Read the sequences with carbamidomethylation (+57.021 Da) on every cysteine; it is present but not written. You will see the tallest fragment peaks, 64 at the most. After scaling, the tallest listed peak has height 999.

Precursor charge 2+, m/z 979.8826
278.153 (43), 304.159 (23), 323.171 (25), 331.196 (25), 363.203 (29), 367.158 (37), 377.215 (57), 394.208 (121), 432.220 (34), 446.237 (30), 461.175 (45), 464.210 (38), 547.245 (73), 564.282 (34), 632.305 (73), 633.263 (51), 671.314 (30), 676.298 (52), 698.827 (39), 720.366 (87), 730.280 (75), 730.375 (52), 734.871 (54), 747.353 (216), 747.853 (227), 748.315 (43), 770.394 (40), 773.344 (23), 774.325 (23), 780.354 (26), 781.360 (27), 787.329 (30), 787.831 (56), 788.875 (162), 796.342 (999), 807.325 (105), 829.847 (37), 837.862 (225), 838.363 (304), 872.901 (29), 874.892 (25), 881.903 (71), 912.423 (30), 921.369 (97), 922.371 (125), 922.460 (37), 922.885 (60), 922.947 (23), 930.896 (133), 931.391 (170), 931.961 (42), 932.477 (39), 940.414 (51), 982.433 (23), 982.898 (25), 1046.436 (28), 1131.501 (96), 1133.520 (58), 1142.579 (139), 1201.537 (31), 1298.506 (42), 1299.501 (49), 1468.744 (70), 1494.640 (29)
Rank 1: DAT(ph)PPVS(ph)PINMEDQER
Confidence: 99%
Chemical formula: C74H121N21O35P2S
Calculated mass: 1957.7530 Da
Error: -1.2 ppm
Share of listed intensity explained: 66%
Cleavages seen: 11 of 15
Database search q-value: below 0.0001
Organism: Homo sapiens
Observed mass: 1957.751 Da
Peak annotations:
278.153 43 ?
304.159 23 y2
323.171 25 ?
331.196 25 ?
363.203 29 ?
367.158 37 b4-H3PO4
377.215 57 ?
394.208 121 ?
432.220 34 y3
446.237 30 ?
461.175 45 internal-PPVS(ph)
464.210 38 b5-H3PO4
547.245 73 y4
564.282 34 ?
632.305 73 ?
633.263 51 ?
671.314 30 internal-PPVS(ph)PI
676.298 52 y5
698.827 39 y12-H3PO4^2
720.366 87 ?
730.280 75 b7-H3PO4
730.375 52 ?
734.871 54 ?
747.353 216 y13-H3PO4^2
747.853 227 y13-H3PO4^2+i
748.315 43 ?
770.394 40 ?
773.344 23 ?
774.325 23 ?
780.354 26 ?
781.360 27 ?
787.329 30 y13-H2O^2
787.831 56 y13-NH3^2
788.875 162 ?
796.342 999 y13^2
807.325 105 y6
829.847 37 ?
837.862 225 y14-H3PO4^2
838.363 304 y14-H3PO4^2+i
872.901 29 ?
874.892 25 ?
881.903 71 ?
912.423 30 ?
921.369 97 y7
922.371 125 y15^2
922.460 37 ?
922.885 60 ?
922.947 23 ?
930.896 133 precursor-H3PO4^2
931.391 170 precursor-H3PO4^2+i
931.961 42 ?
932.477 39 ?
940.414 51 b9-H3PO4
982.433 23 ?
982.898 25 ?
1046.436 28 ?
1131.501 96 y9
1133.520 58 ?
1142.579 139 ?
1201.537 31 ?
1298.506 42 y10
1299.501 49 y10+i
1468.744 70 ?
1494.640 29 y12

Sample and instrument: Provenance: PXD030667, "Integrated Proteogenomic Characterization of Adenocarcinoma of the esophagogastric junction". The sample under study is from Homo sapiens. Protease: trypsin. Acquired on autoflex.